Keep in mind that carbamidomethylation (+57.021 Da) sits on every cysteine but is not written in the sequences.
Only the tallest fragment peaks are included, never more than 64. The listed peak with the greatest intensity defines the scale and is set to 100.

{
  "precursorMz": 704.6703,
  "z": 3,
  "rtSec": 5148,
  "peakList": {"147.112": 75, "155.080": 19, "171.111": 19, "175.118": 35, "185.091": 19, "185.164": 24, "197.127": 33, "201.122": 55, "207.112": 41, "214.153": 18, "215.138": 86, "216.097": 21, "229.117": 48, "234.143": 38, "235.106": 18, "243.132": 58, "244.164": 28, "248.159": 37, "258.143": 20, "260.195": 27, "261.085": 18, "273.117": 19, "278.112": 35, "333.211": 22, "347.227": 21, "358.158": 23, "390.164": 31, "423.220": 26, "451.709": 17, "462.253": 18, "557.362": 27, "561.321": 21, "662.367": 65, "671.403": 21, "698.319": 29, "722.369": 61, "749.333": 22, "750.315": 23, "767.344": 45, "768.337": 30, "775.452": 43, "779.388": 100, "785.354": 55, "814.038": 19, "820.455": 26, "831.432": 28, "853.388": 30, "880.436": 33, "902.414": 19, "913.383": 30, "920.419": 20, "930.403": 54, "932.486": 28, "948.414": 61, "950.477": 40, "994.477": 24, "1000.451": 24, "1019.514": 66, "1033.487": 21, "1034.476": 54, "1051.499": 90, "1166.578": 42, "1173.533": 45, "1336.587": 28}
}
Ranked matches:
1. QIHDGFSYIGNTGPYEVSK (0.99)
Mods: none | Molecular formula: C95H138N24O31 | Calculated monoisotopic mass: 2110.9960 Da | Error: -3.3 ppm | Intensity explained: 38% | Backbone bonds with an ion: 12 of 18 | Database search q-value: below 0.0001
Peak labels: 147.112 (y1), 234.143 (y2), 333.211 (y3), 462.253 (y4), 722.369 (y6), 779.388 (y7), 880.436 (y8), 994.477 (y9), 1051.499 (y10), 698.319 (b6), 785.354 (b7), 948.414 (b8), 1033.487 (y10-H2O), 1034.476 (y10-NH3), 767.344 (b7-H2O), 930.403 (b8-H2O), 214.153 (a2), 920.419 (a8), 273.117 (int GNT), 390.164 (int PYE)

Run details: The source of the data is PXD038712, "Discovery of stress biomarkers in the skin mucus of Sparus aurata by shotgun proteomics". The sample was sourced from Sparus aurata. Digested with trypsin. The instrument in this experiment was Q Exactive.